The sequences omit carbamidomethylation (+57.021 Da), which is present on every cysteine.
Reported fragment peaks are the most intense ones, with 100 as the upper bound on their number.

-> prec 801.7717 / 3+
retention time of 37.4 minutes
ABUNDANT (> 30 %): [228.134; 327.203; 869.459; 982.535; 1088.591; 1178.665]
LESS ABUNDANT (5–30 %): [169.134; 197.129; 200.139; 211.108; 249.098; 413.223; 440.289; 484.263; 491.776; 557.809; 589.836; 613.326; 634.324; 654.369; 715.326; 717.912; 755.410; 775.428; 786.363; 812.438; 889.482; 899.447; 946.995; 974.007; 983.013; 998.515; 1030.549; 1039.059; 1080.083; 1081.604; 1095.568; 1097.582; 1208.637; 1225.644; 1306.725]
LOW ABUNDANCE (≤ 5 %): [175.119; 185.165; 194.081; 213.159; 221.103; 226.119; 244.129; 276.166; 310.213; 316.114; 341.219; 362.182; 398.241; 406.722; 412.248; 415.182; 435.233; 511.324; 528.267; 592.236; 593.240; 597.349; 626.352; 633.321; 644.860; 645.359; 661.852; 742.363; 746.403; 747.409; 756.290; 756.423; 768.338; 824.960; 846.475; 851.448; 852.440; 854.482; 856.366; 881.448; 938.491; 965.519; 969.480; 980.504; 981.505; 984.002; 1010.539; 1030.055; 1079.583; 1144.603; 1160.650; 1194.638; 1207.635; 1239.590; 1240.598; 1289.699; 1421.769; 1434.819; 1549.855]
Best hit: VQVLADEVDKQPVLGGTGIAHTR (confidence 99%)
Modifications: none; Theoretical neutral mass: 2402.2918 Da; Share of listed intensity explained: 79%; Backbone bonds with an ion: 19 of 22; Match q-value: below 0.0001; From protein: Glutamine--fructose-6-phosphate aminotransferase [isomerizing] (glmS, Q7NA97); Protein positions: 52-74; Taxon: Photorhabdus laumondii; Precursor neutral mass: 2402.293 Da
Assignments: y1 = 175.119; y2 = 276.166; y3 = 413.223; y4 = 484.263; y5 = 597.349; y6 = 654.369; y8 = 812.438; y8^2+ = 406.722; y9 = 869.459; y9^2+ = 435.233; y10 = 982.535; y10^2+ = 491.776; y11 = 1081.604; y12 = 1178.665; y12^2+ = 589.836; y13 = 1306.725; y14 = 1434.819; y14^2+ = 717.912; y15 = 1549.855; y15^2+ = 775.428; y17^2+ = 889.482; y18^2+ = 946.995; y20^2+ = 1039.059; y21^2+ = 1088.591; b2 = 228.134; b3 = 327.203; b4 = 440.289; b5 = 511.324; b6 = 626.352; b10 = 1097.582; b11 = 1225.644; b11^2+ = 613.326; b12^2+ = 661.852; b13 = 1421.769; y9-H2O = 851.448; y9-NH3 = 852.440; y10-NH3 = 965.519; y12-H2O = 1160.650; y13-NH3 = 1289.699; y13-H2O^2+ = 644.860; y18-NH3^2+ = 938.491; y19-NH3^2+ = 974.007; y20-H2O^2+ = 1030.055; y20-NH3^2+ = 1030.549; y21-NH3^2+ = 1080.083; b2-NH3 = 211.108; b10-H2O = 1079.583; b11-H2O = 1207.635; a2 = 200.139; int. PV-CO = 169.134; int. VL-CO = 185.165; int. PV = 197.129; int. VL = 213.159; int. QP = 226.119; int. DK = 244.129; int. PVL = 310.213; int. ADE = 316.114; int. QVL = 341.219; int. ADEV = 415.182; y13-H2O^2+ isotope = 645.359

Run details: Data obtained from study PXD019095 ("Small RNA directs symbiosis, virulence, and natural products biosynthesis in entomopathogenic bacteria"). Material from Photorhabdus laumondii was analysed. Peptides were generated by digestion with trypsin. MS instrument: Q Exactive.